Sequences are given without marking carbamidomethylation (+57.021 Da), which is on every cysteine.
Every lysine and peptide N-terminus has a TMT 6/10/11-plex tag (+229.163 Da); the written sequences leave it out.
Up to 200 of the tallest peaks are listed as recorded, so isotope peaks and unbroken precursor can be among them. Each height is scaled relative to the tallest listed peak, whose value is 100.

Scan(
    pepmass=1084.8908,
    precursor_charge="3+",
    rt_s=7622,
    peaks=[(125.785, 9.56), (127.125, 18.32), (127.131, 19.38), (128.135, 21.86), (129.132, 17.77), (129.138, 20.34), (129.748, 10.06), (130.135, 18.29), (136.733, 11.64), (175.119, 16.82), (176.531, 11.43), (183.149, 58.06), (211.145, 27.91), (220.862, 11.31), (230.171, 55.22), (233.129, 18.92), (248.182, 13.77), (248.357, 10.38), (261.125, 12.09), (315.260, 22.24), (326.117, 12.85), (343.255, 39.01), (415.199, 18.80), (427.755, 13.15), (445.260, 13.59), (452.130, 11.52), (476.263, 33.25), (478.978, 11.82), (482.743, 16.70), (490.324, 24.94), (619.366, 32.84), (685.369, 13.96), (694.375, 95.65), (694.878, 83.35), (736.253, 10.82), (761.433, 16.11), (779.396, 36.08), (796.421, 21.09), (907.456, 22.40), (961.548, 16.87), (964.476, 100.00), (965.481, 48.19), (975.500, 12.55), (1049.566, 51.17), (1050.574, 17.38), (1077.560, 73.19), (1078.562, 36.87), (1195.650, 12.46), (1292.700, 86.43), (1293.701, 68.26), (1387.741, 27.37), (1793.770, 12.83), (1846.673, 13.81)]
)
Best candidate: IFECQGLPIVNGQCDPYATVTLAGPFR - 99%
Elemental formula: C143[13C]4H227N36[15N]O42S2
Mass error: +6.0 ppm
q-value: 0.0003
Observed mass: 3251.651 Da
Fragment annotation: 127.13 = reporter | 127.13 = reporter | 128.14 = reporter | 129.13 = reporter | 129.14 = reporter | 130.14 = reporter | 175.12 = y1 | 183.15 = internal LP-28 | 211.15 = internal LP | 230.17 = cleaved tag | 233.13 = internal PY-28 | 261.13 = internal PY | 315.26 = a1 | 343.26 = b1 | 476.26 = y4 | 490.32 = b2 | 619.37 = b3 | 761.43 = y7 | 779.40 = b4 | 907.46 = b5 | 961.55 = y9 | 964.48 = b6 | 965.48 = b6 M+1 | 1049.57 = a7 | 1050.57 = a7 M+1 | 1077.56 = b7 | 1078.56 = b7 M+1 | 1195.65 = y11 | 1292.70 = y12 | 1293.70 = y12 M+1

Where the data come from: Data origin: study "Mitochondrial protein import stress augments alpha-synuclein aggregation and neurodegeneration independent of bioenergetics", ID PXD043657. Sample origin: Mus musculus. Recorded for this sample: material: spinal cord, Triton X-100 insoluble fraction; extract: 0.5% Triton X-100 insoluble fraction. The proteins underwent trypsin digestion. The peptides were measured on Orbitrap Fusion Lumos.